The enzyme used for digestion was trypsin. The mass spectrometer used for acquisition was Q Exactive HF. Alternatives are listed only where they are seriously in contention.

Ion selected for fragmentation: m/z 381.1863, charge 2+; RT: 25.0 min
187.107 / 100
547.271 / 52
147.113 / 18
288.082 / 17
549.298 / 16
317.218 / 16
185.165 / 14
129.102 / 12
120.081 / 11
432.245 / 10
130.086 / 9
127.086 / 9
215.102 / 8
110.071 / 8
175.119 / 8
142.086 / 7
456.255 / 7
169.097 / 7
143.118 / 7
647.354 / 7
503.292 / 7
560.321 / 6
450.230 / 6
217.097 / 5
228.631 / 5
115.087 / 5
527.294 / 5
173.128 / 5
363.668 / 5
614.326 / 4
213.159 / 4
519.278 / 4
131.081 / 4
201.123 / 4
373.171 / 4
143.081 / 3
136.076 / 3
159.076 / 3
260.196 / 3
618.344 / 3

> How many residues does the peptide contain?
A total of 7 residues.

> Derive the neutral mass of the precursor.
It comes to 760.358 Da, via (m/z − 1.00728) × 2.

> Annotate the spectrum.
y1 +K at 147.113, y2 +L at 260.196, y3 +G at 317.218, y4 +D at 432.245, y5 +D at 547.271, b2 +DV at 215.102, y1-H2O at 129.102, y1-NH3 at 130.086, a2 at 187.107, DDG internal at 288.082

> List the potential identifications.
DVDDGLK - confident, 99%

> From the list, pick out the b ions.
b2.

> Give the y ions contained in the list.
y1, y2, y3, y4 and y5.

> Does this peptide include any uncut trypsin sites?
No, none.

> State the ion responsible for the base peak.
m/z 187.107 = a2; the first 2 residues (DV), charge 1+, minus CO.